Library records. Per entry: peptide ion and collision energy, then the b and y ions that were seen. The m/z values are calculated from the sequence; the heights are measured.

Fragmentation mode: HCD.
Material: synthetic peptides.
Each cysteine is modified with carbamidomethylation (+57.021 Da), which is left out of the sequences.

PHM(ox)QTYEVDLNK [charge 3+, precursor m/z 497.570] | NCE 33
(131.081, 19) [y2^2]
(147.113, 457) [y1]
(191.581, 24) [b3^2]
(235.119, 676) [b2]
(245.137, 38) [y4^2]
(255.610, 192) [b4^2]
(261.156, 892) [y2]
(294.671, 29) [y5^2]
(306.134, 205) [b5^2]
(359.193, 30) [y6^2]
(374.240, 553) [y3]
(382.154, 378) [b3]
(452.187, 44) [b7^2]
(489.267, 905) [y4]
(510.213, 426) [b4]
(588.335, 875) [y5]
(611.261, 567) [b5]
(717.378, 1000) [y6]
(774.324, 152) [b6]
(880.441, 295) [y7]
(903.367, 179) [b7]

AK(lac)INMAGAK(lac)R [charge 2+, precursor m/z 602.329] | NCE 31
(175.119, 1000) [y1]
(272.160, 471) [b2]
(353.189, 9) [y6^2]
(375.235, 110) [y2]
(385.245, 153) [b3]
(410.211, 32) [y7^2]
(415.215, 5) [b8^2]
(499.287, 40) [b4]
(503.294, 76) [y4]
(566.811, 6) [y9^2]
(574.331, 282) [y5]
(705.371, 30) [y6]
(758.387, 10) [b7]
(819.414, 275) [y7]
(932.498, 304) [y8]
(1029.540, 6) [b9]

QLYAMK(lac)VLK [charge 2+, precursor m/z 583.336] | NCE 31
(147.113, 713) [y1]
(242.150, 358) [b2]
(260.197, 368) [y2]
(345.715, 30) [y5^2]
(359.265, 291) [y3]
(381.233, 27) [y6^2]
(404.207, 65) [b6^2]
(405.213, 63) [b3]
(462.765, 80) [y7^2]
(476.250, 24) [b4]
(510.283, 20) [b8^2]
(519.307, 38) [y8^2]
(559.381, 500) [y4]
(690.422, 853) [y5]
(761.459, 811) [y6]
(807.407, 32) [b6]
(924.522, 1000) [y7]
(1019.559, 33) [b8]
(1037.606, 96) [y8]

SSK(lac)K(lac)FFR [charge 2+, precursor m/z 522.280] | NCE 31
(175.071, 201) [b2]
(175.119, 453) [y1]
(288.155, 78) [b4^2]
(322.187, 285) [y2]
(375.187, 145) [b3]
(435.248, 355) [y5^2]
(469.256, 650) [y3]
(478.764, 160) [y6^2]
(575.304, 55) [b4]
(669.372, 1000) [y4]
(722.372, 13) [b5]
(869.488, 471) [y5]
(956.520, 63) [y6]

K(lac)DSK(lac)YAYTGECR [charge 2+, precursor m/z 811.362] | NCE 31
(175.119, 1000) [y1]
(316.150, 543) [b2]
(403.182, 561) [b3]
(521.214, 64) [y4]
(603.298, 215) [b4]
(766.362, 93) [b5]

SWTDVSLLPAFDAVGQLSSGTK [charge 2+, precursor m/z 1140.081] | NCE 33
(147.113, 25) [y1]
(274.119, 238) [b2]
(305.182, 31) [y3]
(375.166, 39) [b3]
(392.214, 67) [y4]
(479.246, 123) [y5]
(490.193, 134) [b4]
(589.262, 54) [b5]
(592.330, 114) [y6]
(676.294, 30) [b6]
(689.354, 18) [y14^2]
(720.389, 49) [y7]
(777.410, 333) [y8]
(789.378, 28) [b7]
(876.479, 98) [y9]
(902.462, 10) [b8]
(947.516, 175) [y10]
(1062.543, 72) [y11]
(1209.611, 78) [y12]
(1280.648, 46) [y13]
(1377.701, 1000) [y14]
(1490.785, 143) [y15]
(1603.869, 29) [y16]
(1690.901, 64) [y17]

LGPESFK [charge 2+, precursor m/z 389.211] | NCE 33
(147.113, 570) [y1]
(171.113, 262) [b2]
(294.181, 346) [y2]
(304.158, 639) [y5^2]
(332.669, 33) [y6^2]
(381.213, 669) [y3]
(510.256, 409) [y4]
(607.309, 396) [y5]
(664.330, 1000) [y6]